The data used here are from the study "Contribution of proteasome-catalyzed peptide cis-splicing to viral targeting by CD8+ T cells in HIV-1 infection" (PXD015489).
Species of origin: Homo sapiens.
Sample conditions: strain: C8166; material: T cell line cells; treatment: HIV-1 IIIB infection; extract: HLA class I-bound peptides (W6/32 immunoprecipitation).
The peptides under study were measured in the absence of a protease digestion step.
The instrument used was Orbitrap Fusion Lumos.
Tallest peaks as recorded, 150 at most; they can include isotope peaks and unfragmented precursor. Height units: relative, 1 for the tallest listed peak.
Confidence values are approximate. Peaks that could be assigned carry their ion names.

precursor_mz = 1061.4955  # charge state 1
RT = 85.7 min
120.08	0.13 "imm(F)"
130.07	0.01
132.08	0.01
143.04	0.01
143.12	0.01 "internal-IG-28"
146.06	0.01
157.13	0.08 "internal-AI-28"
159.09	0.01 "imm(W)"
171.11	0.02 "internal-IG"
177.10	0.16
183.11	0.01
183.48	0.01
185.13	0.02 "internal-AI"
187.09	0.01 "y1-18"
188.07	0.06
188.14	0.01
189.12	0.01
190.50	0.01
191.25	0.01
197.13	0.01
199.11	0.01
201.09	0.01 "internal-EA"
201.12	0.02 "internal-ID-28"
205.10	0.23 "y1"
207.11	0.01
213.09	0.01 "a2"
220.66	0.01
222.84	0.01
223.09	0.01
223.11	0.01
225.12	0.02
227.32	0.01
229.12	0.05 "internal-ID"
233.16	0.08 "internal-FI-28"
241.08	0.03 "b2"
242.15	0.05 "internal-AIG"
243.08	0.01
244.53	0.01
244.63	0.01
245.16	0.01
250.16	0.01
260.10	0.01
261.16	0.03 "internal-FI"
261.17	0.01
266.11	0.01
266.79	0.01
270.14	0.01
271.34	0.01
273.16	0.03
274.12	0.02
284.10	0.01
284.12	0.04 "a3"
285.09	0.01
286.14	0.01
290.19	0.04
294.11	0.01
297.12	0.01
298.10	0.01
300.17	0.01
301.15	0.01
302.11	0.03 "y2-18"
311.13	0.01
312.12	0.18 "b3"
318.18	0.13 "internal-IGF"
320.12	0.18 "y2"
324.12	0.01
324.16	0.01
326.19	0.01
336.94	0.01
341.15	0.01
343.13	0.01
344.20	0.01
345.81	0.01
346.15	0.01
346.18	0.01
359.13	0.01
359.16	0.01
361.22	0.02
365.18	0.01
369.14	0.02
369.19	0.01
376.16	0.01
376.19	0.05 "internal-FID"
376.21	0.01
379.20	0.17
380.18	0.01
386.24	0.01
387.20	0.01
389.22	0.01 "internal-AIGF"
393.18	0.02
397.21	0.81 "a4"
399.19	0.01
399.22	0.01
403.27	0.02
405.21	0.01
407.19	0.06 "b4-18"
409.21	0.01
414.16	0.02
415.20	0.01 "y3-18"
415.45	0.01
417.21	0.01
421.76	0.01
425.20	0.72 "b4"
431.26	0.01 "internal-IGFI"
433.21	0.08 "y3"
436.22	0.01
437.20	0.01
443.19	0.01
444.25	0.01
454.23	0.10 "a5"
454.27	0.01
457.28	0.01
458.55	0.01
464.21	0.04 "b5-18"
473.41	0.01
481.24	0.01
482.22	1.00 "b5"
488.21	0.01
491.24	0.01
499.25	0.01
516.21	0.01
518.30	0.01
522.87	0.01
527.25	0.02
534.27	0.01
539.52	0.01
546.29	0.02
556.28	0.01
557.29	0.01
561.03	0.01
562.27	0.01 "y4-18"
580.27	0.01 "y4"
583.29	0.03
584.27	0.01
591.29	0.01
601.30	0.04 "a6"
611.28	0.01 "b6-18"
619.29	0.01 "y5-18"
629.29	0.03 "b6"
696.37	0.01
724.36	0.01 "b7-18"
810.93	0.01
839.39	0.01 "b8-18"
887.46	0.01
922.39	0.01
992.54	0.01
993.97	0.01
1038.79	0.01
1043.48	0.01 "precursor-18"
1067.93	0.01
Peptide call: [Gln->pyro-Glu]-QEAIGFIDW (0.99)
Chemical formula: C51H68N10O15; Bond coverage: 7 of 8; Source protein: Dual specificity protein phosphatase 2 (DUSP2, Q05923); Position in protein: 237-245; Organism: Homo sapiens; Measured neutral mass: 1060.488 Da